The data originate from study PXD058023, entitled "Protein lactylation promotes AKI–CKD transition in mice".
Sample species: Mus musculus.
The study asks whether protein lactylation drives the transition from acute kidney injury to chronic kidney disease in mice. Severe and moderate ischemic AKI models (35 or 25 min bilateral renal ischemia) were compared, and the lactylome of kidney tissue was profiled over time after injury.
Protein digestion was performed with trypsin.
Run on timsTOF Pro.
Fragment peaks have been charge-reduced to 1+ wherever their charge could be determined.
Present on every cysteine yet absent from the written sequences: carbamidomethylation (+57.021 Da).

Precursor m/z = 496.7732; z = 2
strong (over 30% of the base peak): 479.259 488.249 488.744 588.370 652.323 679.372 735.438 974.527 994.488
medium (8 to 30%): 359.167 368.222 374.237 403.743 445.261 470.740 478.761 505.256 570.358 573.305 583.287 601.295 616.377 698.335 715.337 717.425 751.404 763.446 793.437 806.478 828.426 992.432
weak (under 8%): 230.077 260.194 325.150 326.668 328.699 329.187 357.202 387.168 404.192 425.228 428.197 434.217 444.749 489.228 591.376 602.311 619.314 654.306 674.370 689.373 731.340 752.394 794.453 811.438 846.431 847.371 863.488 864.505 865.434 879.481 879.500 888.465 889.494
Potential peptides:
  EGAFK[hydroxyisobutyryl]NLK	0.90
Modifications: hydroxyisobutyrylation on K5; Chemical formula: C45H73N11O14; Matched intensity: 31%; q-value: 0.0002; Protein match: Decorin (Dcn, P28654); Observed mass: 991.532 Da; Stretches of unproven order: none
Assignments: 588.370 [y_4]; 735.438 [y_5]; 806.478 [y_6]; 374.237 [y_3]; 570.358 [y_4-18]; 828.426 [b_7-18]; 368.222 [y_5(2+)]; 715.337 [b_6-18]; 403.743 [y_6(2+)]; 601.295 [b_5-18]; 260.194 [y_2]; 387.168 [b_4-18]; 619.314 [b_5]; 846.431 [b_7]; 863.488 [y_7]